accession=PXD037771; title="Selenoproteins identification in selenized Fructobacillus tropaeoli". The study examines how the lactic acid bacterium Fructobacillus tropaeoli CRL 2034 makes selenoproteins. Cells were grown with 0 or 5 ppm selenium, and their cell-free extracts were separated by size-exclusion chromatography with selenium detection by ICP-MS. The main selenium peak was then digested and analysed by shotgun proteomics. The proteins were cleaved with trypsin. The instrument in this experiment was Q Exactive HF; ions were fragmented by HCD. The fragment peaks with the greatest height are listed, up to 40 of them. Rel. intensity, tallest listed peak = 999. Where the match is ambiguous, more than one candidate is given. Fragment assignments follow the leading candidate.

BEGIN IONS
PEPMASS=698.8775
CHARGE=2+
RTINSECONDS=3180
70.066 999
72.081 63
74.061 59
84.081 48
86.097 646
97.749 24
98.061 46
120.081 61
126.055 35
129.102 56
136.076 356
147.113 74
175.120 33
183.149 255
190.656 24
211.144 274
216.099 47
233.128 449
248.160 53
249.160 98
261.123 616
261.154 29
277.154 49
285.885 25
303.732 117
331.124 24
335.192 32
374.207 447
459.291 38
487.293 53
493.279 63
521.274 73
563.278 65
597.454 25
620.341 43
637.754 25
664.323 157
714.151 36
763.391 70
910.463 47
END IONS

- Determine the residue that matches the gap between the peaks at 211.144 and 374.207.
  The spacing of 163.063 matches tyrosine (Y), whose residue mass is 163.063.

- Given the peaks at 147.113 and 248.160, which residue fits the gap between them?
  A gap of 101.047 fits threonine (T), residue mass 101.048.

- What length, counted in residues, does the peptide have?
  It contains 12 residues.

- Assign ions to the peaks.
  y1 +K at 147.113; y2 +T at 248.160; y3 +S at 335.192; y5 +NN at 563.278; y6 +T at 664.323; y7 +V at 763.391; y8 +F at 910.463; b2 +IP at 211.144; b3 +Y at 374.207; b4 +L at 487.293; y1-H2O at 129.102; a2 at 183.149; internal TN at 216.099; internal PY-CO at 233.128; internal YL-CO at 249.160; internal PY at 261.123; internal YL at 277.154; internal PYLF at 521.274; internal PYLFV at 620.341; imm. P at 70.066; imm. V at 72.081; imm. T at 74.061; imm. K-NH3 at 84.081; imm. L/I at 86.097; imm. F at 120.081; imm. Y at 136.076

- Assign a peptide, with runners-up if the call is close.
  IPYLFVTNNSTK
Probability: 99%